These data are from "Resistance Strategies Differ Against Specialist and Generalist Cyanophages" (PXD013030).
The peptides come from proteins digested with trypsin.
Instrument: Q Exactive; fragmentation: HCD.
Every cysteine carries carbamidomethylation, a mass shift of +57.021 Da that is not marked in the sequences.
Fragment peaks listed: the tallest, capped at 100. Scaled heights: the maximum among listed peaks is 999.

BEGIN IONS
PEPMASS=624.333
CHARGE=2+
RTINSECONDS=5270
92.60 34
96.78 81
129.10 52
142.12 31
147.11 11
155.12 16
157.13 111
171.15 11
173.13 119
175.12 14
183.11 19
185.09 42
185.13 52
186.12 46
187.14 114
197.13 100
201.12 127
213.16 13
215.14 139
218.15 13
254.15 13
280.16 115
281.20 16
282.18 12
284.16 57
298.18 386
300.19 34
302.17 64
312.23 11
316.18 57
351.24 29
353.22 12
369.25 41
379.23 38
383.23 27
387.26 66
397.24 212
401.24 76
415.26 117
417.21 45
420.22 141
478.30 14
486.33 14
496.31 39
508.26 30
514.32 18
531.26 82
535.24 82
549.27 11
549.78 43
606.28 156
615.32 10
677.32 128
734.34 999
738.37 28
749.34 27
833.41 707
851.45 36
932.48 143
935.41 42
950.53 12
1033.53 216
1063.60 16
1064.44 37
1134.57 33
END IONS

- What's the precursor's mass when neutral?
  1246.651 Da, calculated as (m/z − 1.00728) × 2.

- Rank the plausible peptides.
  ITTVVGAADSASR, 0.99

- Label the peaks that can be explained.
  173.13 internal TV-28, 175.12 y1, 183.11 internal TV-18, 187.14 a2, 197.13 b2-18, 201.12 internal TV, 215.14 b2, 282.18 internal TVV-18, 284.16 internal TTV-18, 298.18 b3-18, 300.19 internal TVV, 302.17 internal TTV, 316.18 b3, 387.26 a4, 397.24 b4-18, 401.24 internal TTVV, 415.26 b4, 417.21 y9^2+, 420.22 y4, 486.33 a5, 496.31 b5-18, 508.26 y11-18^2+, 514.32 b5, 535.24 y5, 606.28 y6, 615.32 precursor-18^2+, 677.32 y7, 734.34 y8, 833.41 y9, 932.48 y10, 1033.53 y11, 1134.57 y12

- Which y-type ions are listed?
  y1, y4, y5, y6, y7, y8, y9, y10, y11 and y12.